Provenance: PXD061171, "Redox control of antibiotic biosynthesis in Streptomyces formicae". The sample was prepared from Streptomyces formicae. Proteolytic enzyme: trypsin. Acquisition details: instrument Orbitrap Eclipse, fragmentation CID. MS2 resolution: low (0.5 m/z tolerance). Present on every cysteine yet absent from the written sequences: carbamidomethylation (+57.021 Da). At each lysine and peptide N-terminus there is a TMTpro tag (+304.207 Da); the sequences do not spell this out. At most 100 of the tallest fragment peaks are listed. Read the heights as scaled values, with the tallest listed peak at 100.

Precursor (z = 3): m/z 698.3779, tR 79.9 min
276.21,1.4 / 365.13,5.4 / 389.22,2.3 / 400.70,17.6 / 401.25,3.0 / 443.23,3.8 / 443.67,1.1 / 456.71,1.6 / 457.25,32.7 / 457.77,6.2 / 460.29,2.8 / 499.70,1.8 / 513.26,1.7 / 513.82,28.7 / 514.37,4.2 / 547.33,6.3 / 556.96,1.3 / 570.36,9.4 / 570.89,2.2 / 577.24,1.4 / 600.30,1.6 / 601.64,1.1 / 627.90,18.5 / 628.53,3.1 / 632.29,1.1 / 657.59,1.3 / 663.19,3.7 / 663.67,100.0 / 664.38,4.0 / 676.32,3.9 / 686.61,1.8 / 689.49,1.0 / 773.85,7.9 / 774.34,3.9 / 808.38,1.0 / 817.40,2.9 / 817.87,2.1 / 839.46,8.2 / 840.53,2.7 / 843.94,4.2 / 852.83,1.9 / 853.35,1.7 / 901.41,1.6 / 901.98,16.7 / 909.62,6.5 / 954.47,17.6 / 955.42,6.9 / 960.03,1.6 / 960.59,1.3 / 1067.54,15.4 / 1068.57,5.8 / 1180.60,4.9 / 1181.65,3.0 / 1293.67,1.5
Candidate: ASHEALLLDYESALTR, very strong
Modifications: only the fixed ones | Chemical formula: C86[13C]7H150N22[15N]2O30 | Mass error: -0.3 ppm | Intensity explained: 56% | Bond coverage: 11 of 15 | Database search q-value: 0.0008 | Source protein: Phospho-2-dehydro-3-deoxyheptonate aldolase (KY5_2099c, A0A291Q6K7) | Organism: Streptomyces formicae | Observed mass: 2092.112 Da
Assignments:
m/z 457.25: b6 2+
m/z 513.82: b7 2+
m/z 627.90: b9 2+
m/z 954.47: y8
m/z 400.70: b5 2+
m/z 1067.54: y9
m/z 570.36: b8 2+
m/z 839.46: y7
m/z 773.85: b11 2+
m/z 955.42: y8 13C
m/z 909.62: b14 2+
m/z 547.33: y5
m/z 1068.57: y9 13C
m/z 365.13: b4 2+
m/z 1180.60: y10
m/z 843.94: b13-H2O 2+
m/z 676.32: y6
m/z 443.23: y4-NH3
m/z 1181.65: y10 13C
m/z 817.40: b12 2+
m/z 460.29: y4
m/z 840.53: y7 13C
m/z 389.22: y3
m/z 1293.67: y11
m/z 276.21: y2